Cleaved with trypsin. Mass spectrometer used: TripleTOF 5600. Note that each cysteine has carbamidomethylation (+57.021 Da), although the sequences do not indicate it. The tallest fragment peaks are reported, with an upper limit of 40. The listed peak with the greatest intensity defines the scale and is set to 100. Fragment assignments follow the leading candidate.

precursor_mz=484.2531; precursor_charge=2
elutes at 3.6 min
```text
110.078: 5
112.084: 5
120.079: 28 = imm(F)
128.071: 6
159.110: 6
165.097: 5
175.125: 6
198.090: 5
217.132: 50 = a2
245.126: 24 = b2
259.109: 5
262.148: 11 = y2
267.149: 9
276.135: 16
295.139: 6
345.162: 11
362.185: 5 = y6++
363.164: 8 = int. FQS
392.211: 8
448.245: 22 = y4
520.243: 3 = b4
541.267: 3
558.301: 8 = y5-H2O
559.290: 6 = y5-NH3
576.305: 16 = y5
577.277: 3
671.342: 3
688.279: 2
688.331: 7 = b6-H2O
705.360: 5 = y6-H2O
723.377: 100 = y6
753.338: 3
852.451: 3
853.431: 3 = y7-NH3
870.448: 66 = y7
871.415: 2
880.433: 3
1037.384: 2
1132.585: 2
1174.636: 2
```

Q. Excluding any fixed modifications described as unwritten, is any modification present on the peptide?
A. Modifications to report: none.

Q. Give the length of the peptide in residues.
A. A total of 8 residues.

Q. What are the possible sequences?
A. {"PFFQSVSR": "almost certain, 99%"}